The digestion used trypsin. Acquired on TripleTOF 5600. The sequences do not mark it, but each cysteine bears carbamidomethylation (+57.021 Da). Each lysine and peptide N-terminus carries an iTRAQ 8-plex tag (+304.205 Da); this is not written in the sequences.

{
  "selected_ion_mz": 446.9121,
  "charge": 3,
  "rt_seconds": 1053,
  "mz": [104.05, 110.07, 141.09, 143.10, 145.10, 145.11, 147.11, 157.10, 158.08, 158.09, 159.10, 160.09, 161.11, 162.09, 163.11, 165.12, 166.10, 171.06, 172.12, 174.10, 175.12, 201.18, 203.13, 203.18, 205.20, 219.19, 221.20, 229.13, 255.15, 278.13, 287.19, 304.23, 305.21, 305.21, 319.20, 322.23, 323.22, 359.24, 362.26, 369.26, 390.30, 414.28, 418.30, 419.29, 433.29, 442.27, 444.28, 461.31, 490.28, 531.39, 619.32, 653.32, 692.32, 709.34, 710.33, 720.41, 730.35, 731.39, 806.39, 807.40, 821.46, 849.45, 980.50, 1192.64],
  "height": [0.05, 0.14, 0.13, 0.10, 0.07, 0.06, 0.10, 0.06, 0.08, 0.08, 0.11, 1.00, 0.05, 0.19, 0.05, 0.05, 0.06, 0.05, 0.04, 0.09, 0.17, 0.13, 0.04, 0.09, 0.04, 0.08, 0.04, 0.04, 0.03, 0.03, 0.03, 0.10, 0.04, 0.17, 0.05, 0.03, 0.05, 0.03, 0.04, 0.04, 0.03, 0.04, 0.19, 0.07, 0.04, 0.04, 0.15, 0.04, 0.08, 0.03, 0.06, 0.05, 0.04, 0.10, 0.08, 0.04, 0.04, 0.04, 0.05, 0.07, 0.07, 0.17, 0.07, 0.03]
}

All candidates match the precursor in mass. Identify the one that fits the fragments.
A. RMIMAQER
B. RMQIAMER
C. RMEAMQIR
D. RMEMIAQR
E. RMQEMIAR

The peptide is RMQEMIAR (E). Tally of matched b and y ions: 2 for A, 4 for B, 2 for C, 2 for D and 8 for E.

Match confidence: 99%
Peak assignments: {"175.12": "y1", "359.24": "y3", "490.28": "y4", "619.32": "y5", "461.31": "b1", "720.41": "b3", "849.45": "b4", "980.50": "b5", "158.09": "y1-NH3", "229.13": "y2-NH3", "730.35": "y6-NH3", "821.46": "a4", "104.05": "imm(M)"}